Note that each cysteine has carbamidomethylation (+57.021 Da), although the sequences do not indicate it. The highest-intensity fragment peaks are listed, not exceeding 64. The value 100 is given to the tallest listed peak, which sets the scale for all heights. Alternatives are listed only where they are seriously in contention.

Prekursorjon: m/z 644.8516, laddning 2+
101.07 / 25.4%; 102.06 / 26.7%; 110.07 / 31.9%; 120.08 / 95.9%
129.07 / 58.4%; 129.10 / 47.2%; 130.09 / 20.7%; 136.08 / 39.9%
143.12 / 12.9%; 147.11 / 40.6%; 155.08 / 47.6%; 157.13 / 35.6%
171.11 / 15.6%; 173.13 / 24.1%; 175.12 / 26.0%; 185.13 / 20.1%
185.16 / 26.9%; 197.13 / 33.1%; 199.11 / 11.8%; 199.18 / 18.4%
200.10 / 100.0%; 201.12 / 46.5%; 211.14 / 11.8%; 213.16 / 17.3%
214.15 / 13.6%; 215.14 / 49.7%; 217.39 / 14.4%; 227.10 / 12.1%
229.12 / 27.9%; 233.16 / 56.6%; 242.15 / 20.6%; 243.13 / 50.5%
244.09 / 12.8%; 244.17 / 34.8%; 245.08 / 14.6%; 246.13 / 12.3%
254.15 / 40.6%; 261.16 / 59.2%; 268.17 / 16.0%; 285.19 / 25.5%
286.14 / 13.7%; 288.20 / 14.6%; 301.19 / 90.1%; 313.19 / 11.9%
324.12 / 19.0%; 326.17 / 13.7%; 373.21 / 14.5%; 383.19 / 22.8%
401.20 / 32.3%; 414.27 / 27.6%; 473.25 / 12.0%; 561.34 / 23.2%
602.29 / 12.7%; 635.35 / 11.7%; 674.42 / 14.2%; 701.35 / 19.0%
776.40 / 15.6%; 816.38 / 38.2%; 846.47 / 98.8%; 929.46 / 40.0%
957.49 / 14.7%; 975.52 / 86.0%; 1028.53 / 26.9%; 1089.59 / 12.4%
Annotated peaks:
- y1 +R, 175.12
- y4 +NPS, 473.25
- y5 +E, 602.29
- y6 +V, 701.35
- y7 +D, 816.38
- y8 +I, 929.46
- y9 +V, 1028.53
- b2 +LF, 261.16
- a2, 233.16
- Imm-E, 102.06
- Imm-F, 120.08
Match: LFVIDVENPSR (prob. 99%)
Modified residues: none | Precursor mass error: +4.9 ppm | Species: Danio rerio | Stretches of unproven order: L1-F2, N8-S10

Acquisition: The sample analysed here came from Danio rerio. Conditions of this sample: material: whole brain homogenate. enzyme=trypsin. Acquisition instrument: Q Exactive.